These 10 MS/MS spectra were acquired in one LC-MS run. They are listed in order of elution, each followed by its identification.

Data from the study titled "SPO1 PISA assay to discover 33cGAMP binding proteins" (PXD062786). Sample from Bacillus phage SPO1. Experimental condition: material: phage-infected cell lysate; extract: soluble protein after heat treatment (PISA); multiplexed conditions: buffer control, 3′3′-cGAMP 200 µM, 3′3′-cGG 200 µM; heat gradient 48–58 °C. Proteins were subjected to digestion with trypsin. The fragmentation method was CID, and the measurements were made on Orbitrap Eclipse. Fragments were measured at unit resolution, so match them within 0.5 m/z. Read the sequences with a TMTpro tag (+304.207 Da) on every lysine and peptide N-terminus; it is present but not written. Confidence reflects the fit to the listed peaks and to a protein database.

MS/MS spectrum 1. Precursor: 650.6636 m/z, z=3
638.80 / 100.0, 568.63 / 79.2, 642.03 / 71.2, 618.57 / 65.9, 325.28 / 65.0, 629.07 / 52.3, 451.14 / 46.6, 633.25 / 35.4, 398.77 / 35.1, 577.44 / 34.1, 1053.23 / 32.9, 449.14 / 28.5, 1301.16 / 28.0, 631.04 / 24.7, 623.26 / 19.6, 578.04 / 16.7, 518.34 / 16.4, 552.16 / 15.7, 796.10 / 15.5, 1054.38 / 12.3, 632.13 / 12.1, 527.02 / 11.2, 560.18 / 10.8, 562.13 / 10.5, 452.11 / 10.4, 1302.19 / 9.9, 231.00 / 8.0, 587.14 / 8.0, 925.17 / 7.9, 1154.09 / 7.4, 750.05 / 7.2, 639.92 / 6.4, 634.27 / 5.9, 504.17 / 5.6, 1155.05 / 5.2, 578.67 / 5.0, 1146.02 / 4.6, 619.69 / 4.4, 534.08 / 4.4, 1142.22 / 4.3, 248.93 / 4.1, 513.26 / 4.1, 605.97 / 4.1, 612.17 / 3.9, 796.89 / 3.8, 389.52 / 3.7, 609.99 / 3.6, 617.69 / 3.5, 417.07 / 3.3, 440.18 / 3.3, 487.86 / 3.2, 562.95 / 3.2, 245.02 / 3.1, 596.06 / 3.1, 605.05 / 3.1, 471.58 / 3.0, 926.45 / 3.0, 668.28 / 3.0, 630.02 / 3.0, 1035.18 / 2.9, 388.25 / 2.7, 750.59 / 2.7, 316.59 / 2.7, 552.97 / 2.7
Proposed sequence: M(+15.99)ETNEQTM(+15.99)PTK (prob. 99%)
Annotation: y1 451.14, y2 552.16, y3^2+ 325.28, y5^2+ 449.14, y6^2+ 513.26, b5 925.17, b6 1053.23, b6^2+ 527.02, b8 1301.16, y2-H2O 534.08, y3-H2O 631.04, b6-H2O^2+ 518.34, b8-H2O^2+ 642.03, y4^2+ or b4^2+ 398.77, b7-H2O^2+ or y7-H2O^2+ 568.63, y7^2+ or b7^2+ 577.44, b4 or y4 796.10, y2 M+1 552.97, y3-H2O M+1 632.13, b6 M+1 1054.38, b8 M+1 1302.19

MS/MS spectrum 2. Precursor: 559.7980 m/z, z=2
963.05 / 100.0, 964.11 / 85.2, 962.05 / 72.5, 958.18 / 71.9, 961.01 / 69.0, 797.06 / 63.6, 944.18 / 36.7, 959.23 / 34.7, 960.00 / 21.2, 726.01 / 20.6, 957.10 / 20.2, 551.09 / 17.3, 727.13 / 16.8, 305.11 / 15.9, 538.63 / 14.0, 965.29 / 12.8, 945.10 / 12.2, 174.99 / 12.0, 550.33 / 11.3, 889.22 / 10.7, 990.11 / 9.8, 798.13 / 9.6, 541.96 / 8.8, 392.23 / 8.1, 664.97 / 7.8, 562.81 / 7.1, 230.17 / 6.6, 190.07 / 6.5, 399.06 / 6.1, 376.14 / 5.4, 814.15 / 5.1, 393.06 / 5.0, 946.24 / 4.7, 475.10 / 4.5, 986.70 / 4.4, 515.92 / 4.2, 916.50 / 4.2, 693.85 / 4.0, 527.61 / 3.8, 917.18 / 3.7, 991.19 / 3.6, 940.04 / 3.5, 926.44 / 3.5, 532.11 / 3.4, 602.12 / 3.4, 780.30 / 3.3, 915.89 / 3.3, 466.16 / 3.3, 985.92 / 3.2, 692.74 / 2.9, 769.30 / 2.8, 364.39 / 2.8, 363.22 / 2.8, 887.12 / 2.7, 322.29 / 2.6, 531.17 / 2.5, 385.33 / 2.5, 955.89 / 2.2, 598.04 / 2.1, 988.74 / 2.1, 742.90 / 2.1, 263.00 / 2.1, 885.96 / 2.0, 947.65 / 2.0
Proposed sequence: SGNYAFR (prob. 90%)
Annotation: y1 174.99, b1 392.23, b4 726.01, b5 797.06, b6 944.18, b5-NH3 780.30, prec-H2O^2+ 550.33, b5 M+1 798.13, b6 M+1 945.10

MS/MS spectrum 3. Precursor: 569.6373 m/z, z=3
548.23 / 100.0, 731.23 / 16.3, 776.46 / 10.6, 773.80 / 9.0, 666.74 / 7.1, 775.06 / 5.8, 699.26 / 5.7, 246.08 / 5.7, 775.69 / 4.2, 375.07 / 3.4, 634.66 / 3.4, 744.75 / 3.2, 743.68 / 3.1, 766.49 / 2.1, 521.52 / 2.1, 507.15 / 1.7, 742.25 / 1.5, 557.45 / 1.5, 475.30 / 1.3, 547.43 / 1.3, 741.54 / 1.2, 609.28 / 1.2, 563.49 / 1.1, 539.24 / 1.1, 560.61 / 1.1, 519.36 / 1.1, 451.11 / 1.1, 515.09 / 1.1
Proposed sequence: KM(+15.99)EGFDEAR (prob. 90%)
Annotation: y2 246.08, y3 375.07, b6^2+ 666.74, b7^2+ 731.23

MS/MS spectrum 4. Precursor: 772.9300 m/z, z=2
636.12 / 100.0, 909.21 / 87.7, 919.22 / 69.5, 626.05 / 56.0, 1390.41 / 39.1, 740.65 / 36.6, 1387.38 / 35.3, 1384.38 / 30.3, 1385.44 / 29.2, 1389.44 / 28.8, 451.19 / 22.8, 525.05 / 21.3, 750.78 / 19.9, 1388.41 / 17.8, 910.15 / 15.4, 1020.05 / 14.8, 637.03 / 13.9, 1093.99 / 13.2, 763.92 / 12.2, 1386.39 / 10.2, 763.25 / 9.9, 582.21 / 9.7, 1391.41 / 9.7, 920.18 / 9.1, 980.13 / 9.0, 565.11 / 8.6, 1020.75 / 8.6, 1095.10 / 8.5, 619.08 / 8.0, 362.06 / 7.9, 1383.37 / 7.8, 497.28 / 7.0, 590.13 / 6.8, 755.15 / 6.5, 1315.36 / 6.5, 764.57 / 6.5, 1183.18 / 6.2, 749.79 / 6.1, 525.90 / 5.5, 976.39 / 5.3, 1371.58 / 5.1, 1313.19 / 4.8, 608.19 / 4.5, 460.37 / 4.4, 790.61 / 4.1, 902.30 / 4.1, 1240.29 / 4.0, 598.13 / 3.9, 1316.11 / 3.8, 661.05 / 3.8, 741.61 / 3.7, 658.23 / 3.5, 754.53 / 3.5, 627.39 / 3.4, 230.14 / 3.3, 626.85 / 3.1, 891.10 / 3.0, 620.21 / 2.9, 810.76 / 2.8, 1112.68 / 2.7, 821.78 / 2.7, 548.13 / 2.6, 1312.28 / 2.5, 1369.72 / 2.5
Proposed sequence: GYTPADANK (prob. 98%)
Annotation: y2 565.11, y3 636.12, y6 919.22, b1 362.06, b2 525.05, b3 626.05, b6 909.21, b7 980.13, y2-NH3 548.13, y3-NH3 619.08, y6-NH3 902.30, b3-H2O 608.19, a3 598.13, y1 or y6-H2O^2+ 451.19, prec-H2O^2+ 763.92, b2 M+1 525.90, y3-NH3 M+1 620.21, y3 M+1 637.03, b6 M+1 910.15, y6 M+1 920.18

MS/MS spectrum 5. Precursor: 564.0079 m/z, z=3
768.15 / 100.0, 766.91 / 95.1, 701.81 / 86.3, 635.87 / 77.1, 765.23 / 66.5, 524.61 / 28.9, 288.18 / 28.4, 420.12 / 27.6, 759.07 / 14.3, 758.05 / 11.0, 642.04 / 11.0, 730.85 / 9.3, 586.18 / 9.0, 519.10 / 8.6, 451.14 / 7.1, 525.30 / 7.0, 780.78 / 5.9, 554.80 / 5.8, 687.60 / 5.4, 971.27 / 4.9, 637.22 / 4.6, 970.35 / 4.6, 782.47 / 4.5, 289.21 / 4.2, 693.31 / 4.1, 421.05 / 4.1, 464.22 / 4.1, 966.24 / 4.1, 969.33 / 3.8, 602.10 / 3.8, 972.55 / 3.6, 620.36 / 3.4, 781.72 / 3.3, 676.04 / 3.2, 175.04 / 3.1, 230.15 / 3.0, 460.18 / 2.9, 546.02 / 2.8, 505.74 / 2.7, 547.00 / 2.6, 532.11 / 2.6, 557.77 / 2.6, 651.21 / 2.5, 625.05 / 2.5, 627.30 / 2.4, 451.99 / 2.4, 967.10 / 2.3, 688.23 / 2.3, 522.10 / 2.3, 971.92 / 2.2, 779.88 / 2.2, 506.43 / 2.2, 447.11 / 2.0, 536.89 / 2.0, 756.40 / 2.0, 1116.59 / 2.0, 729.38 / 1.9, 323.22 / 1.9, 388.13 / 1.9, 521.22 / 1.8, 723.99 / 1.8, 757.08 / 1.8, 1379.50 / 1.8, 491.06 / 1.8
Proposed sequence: DVPKPQEIR (prob. 95%)
Annotation: y1 175.04, y2 288.18, y5 642.04, y7^2+ 586.18, y8^2+ 635.87, b1 420.12, b2 519.10, b4^2+ 524.61, b6^2+ 637.22, b7^2+ 701.81, b8^2+ 758.05, b1 M+1 421.05

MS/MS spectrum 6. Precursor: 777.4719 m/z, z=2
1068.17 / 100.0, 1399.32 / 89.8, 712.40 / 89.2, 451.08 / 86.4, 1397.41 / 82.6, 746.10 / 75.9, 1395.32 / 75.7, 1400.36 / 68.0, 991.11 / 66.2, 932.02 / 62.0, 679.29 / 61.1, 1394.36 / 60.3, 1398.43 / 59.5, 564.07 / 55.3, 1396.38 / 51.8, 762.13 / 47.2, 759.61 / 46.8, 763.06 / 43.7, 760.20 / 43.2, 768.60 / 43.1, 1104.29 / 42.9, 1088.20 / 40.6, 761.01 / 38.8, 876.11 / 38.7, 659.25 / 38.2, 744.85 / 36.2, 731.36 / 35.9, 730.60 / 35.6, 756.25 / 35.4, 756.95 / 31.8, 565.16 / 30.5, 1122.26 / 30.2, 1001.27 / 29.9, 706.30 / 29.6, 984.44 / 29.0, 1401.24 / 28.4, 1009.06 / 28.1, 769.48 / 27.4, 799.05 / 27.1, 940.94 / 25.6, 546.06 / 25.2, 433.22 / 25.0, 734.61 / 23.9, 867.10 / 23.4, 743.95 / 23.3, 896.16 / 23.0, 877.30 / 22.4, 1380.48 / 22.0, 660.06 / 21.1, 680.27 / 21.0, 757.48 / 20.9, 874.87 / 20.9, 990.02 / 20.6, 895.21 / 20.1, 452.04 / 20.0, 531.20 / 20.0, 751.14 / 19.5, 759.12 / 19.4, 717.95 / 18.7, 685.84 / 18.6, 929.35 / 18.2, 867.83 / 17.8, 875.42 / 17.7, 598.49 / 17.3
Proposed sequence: QIITDDIK (prob. 99%)
Annotation: y1 451.08, y2 564.07, y3 679.29, y5 895.21, b1 433.22, b2 546.06, b3 659.25, b4 760.20, b5 875.42, prec-H2O^2+ 768.60, y1 M+1 452.04, b3 M+1 660.06, y3 M+1 680.27

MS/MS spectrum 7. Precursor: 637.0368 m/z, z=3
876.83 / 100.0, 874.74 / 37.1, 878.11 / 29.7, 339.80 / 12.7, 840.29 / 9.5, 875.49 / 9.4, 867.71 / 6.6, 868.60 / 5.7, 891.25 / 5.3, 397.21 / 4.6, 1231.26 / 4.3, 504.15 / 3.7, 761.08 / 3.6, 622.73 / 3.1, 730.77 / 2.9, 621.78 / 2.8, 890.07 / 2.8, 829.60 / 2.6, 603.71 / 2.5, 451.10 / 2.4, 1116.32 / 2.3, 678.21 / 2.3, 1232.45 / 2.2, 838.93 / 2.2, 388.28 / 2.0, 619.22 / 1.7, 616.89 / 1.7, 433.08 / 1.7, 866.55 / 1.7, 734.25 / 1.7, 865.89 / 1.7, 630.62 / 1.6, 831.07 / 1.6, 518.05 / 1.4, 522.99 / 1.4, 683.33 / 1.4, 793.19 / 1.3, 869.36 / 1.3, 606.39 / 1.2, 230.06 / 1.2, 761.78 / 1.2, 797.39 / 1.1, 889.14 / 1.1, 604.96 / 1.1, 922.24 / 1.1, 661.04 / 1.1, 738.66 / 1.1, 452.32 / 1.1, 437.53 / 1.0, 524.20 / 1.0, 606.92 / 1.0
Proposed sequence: GAAEQILEDAKR (prob. 99%)
Annotation: y3 678.21, y4^2+ 397.21, b3 504.15, b5 761.08, b8 1116.32, b9 1231.26, b11^2+ 867.71, y3^2+ or y6-H2O^3+ 339.80, b9 M+1 1232.45

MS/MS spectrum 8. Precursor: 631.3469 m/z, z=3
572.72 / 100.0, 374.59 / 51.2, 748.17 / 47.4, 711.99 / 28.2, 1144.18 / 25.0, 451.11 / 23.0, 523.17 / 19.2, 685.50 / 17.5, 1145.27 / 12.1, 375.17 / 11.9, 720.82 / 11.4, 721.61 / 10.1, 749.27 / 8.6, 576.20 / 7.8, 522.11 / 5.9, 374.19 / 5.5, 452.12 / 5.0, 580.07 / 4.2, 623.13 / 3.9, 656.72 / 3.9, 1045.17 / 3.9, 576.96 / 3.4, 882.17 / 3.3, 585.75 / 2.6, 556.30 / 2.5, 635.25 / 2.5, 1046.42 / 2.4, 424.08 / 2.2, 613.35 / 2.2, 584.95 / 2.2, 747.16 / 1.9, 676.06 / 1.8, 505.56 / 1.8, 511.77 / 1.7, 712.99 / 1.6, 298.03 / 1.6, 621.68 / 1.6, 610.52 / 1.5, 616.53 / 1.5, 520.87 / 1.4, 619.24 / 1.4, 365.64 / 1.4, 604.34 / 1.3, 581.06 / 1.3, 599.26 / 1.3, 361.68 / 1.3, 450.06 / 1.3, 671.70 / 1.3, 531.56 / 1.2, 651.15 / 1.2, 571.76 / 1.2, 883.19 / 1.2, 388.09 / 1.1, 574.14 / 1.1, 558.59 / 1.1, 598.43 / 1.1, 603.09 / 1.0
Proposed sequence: DLGYEYVPAEK (prob. 99%)
Annotation: y1 451.11, y2 580.07, y4 748.17, y4^2+ 374.59, y5^2+ 424.08, b5 882.17, b6 1045.17, b6^2+ 523.17, b7^2+ 572.72, b9^2+ 656.72, b10-H2O^2+ 711.99, y1 M+1 452.12, y2 M+1 581.06, y4 M+1 749.27, b5 M+1 883.19

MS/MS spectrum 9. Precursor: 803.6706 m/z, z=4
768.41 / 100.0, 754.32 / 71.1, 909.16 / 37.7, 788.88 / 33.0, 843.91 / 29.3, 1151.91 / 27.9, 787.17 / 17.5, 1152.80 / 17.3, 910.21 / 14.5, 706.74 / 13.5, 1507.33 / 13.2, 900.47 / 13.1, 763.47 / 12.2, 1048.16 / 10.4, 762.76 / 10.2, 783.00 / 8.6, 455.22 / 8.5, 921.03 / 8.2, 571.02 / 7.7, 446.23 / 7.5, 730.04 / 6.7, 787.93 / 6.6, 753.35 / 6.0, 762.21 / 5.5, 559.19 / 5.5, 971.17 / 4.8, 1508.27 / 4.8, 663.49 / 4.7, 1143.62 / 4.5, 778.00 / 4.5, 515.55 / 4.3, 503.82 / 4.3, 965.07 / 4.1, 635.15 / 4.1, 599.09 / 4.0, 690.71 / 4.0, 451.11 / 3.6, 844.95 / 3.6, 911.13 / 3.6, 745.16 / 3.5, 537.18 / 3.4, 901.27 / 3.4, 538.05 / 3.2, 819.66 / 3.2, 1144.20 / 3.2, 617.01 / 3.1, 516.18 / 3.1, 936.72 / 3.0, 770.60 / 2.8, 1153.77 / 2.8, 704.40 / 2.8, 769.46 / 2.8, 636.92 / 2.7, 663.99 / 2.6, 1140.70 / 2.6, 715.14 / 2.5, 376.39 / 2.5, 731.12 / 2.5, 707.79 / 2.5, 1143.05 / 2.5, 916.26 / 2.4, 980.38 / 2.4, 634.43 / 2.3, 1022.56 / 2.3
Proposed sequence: STSDTIPYNEILNDNISLEHEAK (prob. 90%)
Annotation: y4 788.88, y11^2+ 787.17, y12^2+ 843.91, y14^2+ 965.07, y17^2+ 1151.91, b6 909.16, b6^2+ 455.22, b10^2+ 706.74, b11^2+ 763.47, b16^2+ 1048.16, y3-NH3 634.43, b11-H2O^2+ 754.32, y17^3+ or a5 768.41, y13^2+ or y5-NH3 900.47, b6 M+1 910.21

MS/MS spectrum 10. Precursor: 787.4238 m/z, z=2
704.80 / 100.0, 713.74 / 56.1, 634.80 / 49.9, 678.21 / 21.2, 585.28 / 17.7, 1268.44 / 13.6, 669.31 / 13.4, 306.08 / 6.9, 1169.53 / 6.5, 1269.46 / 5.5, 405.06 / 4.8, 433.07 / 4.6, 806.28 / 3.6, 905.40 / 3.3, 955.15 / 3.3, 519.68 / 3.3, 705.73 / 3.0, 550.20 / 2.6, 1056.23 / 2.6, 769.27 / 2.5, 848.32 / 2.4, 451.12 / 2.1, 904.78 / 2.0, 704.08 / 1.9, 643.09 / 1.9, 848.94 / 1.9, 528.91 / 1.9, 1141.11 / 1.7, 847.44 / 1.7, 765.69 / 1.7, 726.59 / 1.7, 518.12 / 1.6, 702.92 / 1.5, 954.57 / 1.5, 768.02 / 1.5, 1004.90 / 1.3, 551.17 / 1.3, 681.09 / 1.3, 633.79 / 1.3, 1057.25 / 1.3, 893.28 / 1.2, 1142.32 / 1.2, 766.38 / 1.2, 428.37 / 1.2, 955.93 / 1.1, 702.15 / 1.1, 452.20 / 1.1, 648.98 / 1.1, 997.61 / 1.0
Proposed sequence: QPLYSYIVSAE (prob. 90%)
Annotation: y3 306.08, b1 433.07, b4 806.28, b6 1056.23, b7 1169.53, b8 1268.44, b6 M+1 1057.25, b8 M+1 1269.46